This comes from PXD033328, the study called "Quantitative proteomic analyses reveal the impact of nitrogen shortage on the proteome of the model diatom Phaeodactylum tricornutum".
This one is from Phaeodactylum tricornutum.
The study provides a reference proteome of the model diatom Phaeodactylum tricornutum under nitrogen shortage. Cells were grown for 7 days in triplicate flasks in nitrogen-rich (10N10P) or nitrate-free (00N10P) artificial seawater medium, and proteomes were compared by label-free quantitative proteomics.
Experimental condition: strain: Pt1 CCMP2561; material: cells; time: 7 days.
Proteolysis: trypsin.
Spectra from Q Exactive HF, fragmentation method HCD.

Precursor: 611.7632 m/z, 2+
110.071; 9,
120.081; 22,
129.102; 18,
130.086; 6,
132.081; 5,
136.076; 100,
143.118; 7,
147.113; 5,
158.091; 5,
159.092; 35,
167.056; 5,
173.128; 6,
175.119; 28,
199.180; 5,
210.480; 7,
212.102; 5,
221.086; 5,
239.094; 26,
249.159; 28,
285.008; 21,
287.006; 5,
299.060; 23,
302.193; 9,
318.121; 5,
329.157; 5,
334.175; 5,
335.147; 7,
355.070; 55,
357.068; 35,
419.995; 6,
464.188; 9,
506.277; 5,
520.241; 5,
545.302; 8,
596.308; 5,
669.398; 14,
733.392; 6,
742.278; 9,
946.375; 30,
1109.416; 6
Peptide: IYGFYDEC[+57.0215]R
Posterior probability: 0.99
Not ruled out: none
Bonds covered: 7 of 8; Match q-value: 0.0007; Protein: Serine/threonine-protein phosphatase (PTTT1_LOCUS48255, A0A8J9SGT9); Residues: 49-57; Taxon: Phaeodactylum tricornutum; Precursor neutral mass: 1221.512 Da; Order not fixed by the main ion series: Y5-D6
Annotated peaks: y1 (175.119) | y2 (335.147) | y3 (464.188) | y5 (742.278) | y7 (946.375) | y8 (1109.416) | b3 (334.175) | y1-NH3 (158.091) | y2-NH3 (318.121) | a2 (249.159) | Imm-F (120.081) | Imm-Y (136.076)